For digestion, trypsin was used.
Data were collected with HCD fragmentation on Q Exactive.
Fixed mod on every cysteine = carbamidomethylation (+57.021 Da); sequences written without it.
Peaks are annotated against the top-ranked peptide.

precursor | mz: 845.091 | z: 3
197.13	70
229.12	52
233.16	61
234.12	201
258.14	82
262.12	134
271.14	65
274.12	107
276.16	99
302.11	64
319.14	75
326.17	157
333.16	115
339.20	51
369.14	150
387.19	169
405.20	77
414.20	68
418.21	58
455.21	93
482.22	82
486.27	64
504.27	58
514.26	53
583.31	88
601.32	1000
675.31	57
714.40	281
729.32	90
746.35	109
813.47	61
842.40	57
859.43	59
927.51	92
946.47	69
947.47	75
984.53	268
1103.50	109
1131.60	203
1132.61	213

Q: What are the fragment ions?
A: 601.32 is y5; 714.40 is y6; 984.53 is y9; 1132.61 is y10 isotope; 1131.60 is y10; 234.12 is a2; 387.19 is y3-18; 326.17 is internal PVE; 262.12 is b2; 333.16 is b3; 1103.50 is b10; 746.35 is b7; 274.12 is internal DW-28; 276.16 is y2; 455.21 is internal PVEE; 927.51 is y8; 729.32 is b7-17; 583.31 is y5-18; 258.14 is y2-18; 405.20 is y3; 319.14 is internal FGN; 197.13 is internal PV; 414.20 is internal ANDL; 271.14 is internal GNV; 302.11 is internal DW; 813.47 is y7; 859.43 is b8; 504.27 is y4; 418.21 is internal FGNV; 675.31 is b6; 842.40 is b8-17; 229.12 is internal DL

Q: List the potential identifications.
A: NFANDLALEDWLFGNVLPVEEK
Probability correct: 99%

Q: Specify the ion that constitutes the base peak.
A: Assignment for m/z 601.32: y5, i.e. the last 5 residues (PVEEK), charge 1+.

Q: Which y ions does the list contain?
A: y2, y3, y4, y5, y6, y7, y8, y9 and y10.

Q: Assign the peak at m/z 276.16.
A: mz=276.16; ion=y2; description=the last 2 residues (EK), charge 1+

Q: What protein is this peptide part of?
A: 5-methylthioadenosine/S-adenosylhomocysteine deaminase (mtaD, A3DEQ2, Acetivibrio thermocellus), residues 76 to 97.